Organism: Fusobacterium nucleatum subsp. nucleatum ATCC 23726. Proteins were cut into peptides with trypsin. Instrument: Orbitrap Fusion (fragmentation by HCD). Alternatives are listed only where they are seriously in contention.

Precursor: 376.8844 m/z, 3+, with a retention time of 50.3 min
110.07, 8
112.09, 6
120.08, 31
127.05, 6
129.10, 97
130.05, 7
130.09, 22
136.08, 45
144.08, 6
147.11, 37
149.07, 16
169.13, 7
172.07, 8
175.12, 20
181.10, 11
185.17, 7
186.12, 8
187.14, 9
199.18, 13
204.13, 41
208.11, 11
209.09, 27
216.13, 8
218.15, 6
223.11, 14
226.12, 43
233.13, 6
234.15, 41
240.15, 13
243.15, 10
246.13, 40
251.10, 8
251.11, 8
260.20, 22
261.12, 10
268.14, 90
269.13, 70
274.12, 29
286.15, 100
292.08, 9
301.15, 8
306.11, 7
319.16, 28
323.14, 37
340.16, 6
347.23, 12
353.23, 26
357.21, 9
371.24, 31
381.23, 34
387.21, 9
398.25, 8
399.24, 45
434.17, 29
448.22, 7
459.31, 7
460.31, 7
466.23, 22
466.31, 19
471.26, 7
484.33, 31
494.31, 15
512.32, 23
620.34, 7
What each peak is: 260.20 y2 +KI | 286.15 b2 +ER | 399.24 b3 +L | 512.32 b4 +L | 357.21 y3-17 | 471.26 y4-17 | 268.14 b2-18 | 269.13 b2-17 | 381.23 b3-18 | 494.31 b4-18 | 371.24 a3 | 484.33 a4 | 112.09 Imm-R-17
Possible identities: {"ERLLENNKI": "firm, 98%"}
Modifications: none; Molecular formula: C48H85N15O16; Calculated mass: 1127.6299 Da; Mass error: +1.3 ppm; Share of listed intensity explained: 34%; Taxon: Fusobacterium nucleatum; Observed mass: 1127.631 Da; Stretches of unproven order: E1-R2, E5-N7, K8-I9